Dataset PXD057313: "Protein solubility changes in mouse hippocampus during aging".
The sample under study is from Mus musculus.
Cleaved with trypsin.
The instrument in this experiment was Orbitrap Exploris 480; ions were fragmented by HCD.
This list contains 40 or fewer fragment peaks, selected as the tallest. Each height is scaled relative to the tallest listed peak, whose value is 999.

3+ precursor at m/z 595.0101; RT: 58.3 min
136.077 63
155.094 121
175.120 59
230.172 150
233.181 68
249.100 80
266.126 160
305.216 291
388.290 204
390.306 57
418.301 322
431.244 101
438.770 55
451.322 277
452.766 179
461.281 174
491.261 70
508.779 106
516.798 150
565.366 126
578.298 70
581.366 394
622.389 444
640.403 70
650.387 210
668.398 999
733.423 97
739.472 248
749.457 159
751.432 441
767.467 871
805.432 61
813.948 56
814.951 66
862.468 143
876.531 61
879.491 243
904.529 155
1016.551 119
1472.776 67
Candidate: (tmtpro)-LYSVHQEGNK(tmtpro) 0.99
PTMs: a TMTpro tag on the N-terminus and a TMTpro tag on K10 | Formula: C67[13C]14H129N17[15N]4O23 | Calculated mass: 1781.9921 Da | Intensity explained: 83% | Backbone bonds with an ion: 9 of 9 | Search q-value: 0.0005
Peak identities:
136.077: Imm-Y
266.126: HQ internal
305.216: whole tag
390.306: a1
418.301: b1
431.244: y5-18^2+
451.322: y1
452.766: b5^2+
508.779: y6^2+
516.798: b6^2+
565.366: y2
581.366: b2
622.389: y3
640.403: a3
650.387: b3-18
668.398: b3
733.423: y4-18
739.472: a4
749.457: b4-18
751.432: y4
767.467: b4
862.468: y5-17
876.531: a5
879.491: y5
904.529: b5
1016.551: y6